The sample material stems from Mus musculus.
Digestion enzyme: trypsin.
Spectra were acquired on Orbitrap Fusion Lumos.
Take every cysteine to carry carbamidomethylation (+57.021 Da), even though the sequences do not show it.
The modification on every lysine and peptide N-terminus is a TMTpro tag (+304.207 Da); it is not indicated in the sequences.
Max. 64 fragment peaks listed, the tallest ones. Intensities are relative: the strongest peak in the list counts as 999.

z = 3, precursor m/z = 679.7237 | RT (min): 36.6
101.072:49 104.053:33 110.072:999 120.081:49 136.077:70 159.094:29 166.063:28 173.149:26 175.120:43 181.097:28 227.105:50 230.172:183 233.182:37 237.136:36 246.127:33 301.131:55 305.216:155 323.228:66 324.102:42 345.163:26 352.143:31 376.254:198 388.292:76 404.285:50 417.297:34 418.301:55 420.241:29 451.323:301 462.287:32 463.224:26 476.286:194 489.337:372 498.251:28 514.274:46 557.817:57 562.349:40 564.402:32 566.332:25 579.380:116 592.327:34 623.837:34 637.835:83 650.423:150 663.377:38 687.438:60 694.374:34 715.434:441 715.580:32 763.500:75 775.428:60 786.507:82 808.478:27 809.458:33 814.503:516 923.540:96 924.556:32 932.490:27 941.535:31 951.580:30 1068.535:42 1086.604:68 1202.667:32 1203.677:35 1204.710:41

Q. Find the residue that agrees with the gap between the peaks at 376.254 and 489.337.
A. The interval measures 113.083 and matches leucine or isoleucine (L/I), residue mass 113.084.

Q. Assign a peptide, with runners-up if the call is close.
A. ALPEVHYCLAQK
Certainty: confident

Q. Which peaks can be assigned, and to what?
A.
y1	451.323
y2	579.380
y3	650.423
y4	763.500
y5	923.540
y6	1086.604
b1	376.254
b2	489.337
b4	715.434
b5	814.503
b6++	476.286
b7++	557.817
b8++	637.835
b9++	694.374
y2-NH3	562.349
a4	687.438
a5	786.507
internal PE	227.105
internal VH	237.136
internal HY	301.131
internal YC	324.102
internal CLA	345.163
imm(Q)	101.072
imm(H)	110.072
imm(Y)	136.077
whole tag	305.216

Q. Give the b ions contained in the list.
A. b1, b2, b4, b5, b6, b7, b8 and b9.

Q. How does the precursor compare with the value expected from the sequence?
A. Since the calculated m/z is 679.7197, the error works out to +5.8 ppm.

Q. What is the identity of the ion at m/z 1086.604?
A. The ion y6 accounts for m/z 1086.604: the last 6 residues (YCLAQK), charge 1+.